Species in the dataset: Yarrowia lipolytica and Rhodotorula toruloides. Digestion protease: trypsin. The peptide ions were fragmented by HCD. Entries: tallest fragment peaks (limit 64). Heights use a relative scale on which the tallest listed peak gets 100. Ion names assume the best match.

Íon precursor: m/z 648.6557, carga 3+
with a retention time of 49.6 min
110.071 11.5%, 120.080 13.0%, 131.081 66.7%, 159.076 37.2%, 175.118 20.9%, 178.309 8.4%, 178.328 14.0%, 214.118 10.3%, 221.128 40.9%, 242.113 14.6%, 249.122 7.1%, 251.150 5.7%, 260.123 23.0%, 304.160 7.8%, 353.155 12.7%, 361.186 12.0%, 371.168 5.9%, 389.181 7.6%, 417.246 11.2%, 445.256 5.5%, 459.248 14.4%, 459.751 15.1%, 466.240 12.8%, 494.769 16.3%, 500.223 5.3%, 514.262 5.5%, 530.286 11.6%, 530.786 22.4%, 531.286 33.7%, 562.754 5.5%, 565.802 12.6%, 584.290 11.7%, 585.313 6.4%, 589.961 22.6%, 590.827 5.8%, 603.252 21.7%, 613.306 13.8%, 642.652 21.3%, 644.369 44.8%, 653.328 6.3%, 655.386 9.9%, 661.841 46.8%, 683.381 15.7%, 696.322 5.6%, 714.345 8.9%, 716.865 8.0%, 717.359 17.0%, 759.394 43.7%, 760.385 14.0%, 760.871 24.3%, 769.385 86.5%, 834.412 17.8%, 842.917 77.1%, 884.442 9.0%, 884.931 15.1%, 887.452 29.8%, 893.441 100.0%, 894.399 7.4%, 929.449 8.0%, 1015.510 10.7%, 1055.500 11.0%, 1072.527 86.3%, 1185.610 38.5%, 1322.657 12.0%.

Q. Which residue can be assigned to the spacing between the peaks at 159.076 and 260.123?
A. Observed difference: 101.047. Matching residue: threonine (T). Residue mass: 101.048.

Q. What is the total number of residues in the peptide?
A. The peptide has 17 residues.

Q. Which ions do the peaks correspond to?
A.
110.071,H immonium
120.080,F immonium
131.081,a2
159.076,b2
175.118,y1
221.128,internal TF-CO
242.113,b3-H2O
249.122,internal TF
251.150,internal HL
260.123,b3
304.160,y2
353.155,internal SQH
371.168,b7-H2O++
389.181,b4-H2O
417.246,y3
466.240,internal SQHL
500.223,internal FSQH
514.262,y4-NH3
531.286,y4
642.652,prec-H2O+++
644.369,y5
653.328,y11-NH3++
661.841,y11++
716.865,y12-H2O++
717.359,y12-NH3++
759.394,y6
760.385,y13-H2O++
760.871,y13-NH3++
769.385,y13++
834.412,y14-NH3++
842.917,y14++
884.442,y15-H2O++
884.931,y15-NH3++
887.452,y7
893.441,y15++
929.449,b9
1015.510,y8
1055.500,y9-NH3
1072.527,y9
1185.610,y10

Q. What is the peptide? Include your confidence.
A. {"SATFSQHLGQQDLNLER": "very strong"}

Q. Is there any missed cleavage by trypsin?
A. None.